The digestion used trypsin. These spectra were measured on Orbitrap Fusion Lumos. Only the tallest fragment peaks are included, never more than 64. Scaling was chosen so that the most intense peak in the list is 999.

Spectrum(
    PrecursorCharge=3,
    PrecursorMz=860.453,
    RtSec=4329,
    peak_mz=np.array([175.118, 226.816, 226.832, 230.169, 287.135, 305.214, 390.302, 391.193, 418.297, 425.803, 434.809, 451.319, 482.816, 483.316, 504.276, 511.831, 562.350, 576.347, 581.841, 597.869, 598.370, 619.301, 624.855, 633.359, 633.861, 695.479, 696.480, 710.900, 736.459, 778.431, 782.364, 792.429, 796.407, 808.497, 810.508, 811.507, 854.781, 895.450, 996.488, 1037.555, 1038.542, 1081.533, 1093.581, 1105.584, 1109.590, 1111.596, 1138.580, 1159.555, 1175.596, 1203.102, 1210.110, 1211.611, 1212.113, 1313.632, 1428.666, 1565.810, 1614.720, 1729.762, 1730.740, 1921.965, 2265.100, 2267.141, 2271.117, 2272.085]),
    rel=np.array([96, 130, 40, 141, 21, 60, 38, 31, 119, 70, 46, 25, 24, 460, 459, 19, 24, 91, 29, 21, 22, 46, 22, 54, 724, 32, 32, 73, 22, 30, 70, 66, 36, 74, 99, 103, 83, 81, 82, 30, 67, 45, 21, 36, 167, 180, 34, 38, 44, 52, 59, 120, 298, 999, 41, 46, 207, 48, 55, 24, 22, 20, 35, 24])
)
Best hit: (tmtpro)-LK(tmtpro)DGEDPGYTLYDLSER
Confidence: 99%
Modifications: a TMTpro tag on the N-terminus and a TMTpro tag on K2 | Chemical formula: C102[13C]14H181N23[15N]4O38 | Monoisotopic mass: 2578.3412 Da | Bonds covered: 14 of 16 | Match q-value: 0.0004 | Order not fixed by the main ion series: P7-G8, S15-E16
Peak assignments:
ion	m/z
y(11)	1313.632
b(6)++	633.861
b(3)++	483.316
y(4)	504.276
y(14)	1614.720
b(1)	418.297
y(1)	175.118
b(5)++	576.347
precursor-NH3+++	854.781
y(8)	996.488
y(7)	895.450
b(8)++	710.900
y(6)	782.364
b(2)++	425.803
b(13)++	1038.542
b(9)++	792.429
cleaved tag	305.214
y(15)	1729.762
y(5)	619.301
y(16)++	1081.533
y(12)	1428.666
a(1)	390.302
y(9)	1159.555
y(3)	391.193
b(6)-H2O++	624.855
y(2)-NH3	287.135
b(4)++	511.831